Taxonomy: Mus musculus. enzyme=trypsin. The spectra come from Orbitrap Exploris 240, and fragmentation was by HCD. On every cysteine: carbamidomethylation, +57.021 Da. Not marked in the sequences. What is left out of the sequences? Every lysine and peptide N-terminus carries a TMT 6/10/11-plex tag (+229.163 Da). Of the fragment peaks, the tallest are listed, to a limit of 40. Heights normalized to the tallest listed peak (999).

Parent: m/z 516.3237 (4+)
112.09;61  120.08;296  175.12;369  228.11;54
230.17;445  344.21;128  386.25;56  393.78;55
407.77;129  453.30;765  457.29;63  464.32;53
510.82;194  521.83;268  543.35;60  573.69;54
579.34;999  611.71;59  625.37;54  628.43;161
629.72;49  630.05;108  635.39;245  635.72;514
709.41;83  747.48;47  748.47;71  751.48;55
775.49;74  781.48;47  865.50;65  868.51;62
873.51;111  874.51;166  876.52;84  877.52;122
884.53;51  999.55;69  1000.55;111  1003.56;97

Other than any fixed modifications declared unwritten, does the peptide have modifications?
No, none to report.

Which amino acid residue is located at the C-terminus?
The residue is arginine (R).

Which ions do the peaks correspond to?
y1 +R at 175.12 | y5++ at 453.30 | y6++ +D at 510.82 | y10+++ at 573.69 | b1 +N at 344.21 | b2 +L at 457.29 | b3++ +K at 407.77 | b4++ +L at 464.32 | b5++ +D at 521.83 | b6++ +D at 579.34 | b8++ +LF at 709.41 | y3-NH3 at 628.43 | y4-NH3 at 775.49 | immonium R-NH3 at 112.09 | immonium F at 120.08 | tag ion at 230.17

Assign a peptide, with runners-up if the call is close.
NLKLDDLFLKR, probability 0.99

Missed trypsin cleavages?
2 missed, following K3 and K10.